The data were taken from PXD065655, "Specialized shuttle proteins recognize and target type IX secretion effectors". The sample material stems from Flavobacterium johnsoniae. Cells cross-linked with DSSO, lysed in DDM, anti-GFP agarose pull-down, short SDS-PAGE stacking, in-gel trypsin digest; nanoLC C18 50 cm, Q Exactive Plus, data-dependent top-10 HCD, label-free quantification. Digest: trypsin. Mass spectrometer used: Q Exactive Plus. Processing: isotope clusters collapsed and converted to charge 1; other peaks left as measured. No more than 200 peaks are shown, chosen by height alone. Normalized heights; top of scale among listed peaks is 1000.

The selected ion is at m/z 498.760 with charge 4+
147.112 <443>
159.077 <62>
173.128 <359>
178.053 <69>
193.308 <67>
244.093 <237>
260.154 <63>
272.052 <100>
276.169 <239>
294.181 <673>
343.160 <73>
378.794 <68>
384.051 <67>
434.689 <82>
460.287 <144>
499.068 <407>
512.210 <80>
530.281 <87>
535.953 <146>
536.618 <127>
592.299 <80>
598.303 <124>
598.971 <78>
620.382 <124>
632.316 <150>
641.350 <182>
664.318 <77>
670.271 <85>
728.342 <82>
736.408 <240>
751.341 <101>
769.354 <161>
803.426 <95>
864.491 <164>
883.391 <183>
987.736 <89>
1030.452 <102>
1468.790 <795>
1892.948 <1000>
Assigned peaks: 147.11 (y1), 159.08 (internal-TG), 173.13 (a2), 244.09 (internal-DGA), 276.17 (y2-H2O), 294.18 (y2), 343.16 (internal-DGAV), 535.95 (y15^3), 620.38 (y6), 751.34 (b8-H2O), 769.35 (b8), 803.43 (y15^2), 1468.79 (y14), 1892.95 (y18)
Best hit: VTGEHSGTVNFKDGAVVFK
Match confidence: 0.90
Intensity explained: 60% | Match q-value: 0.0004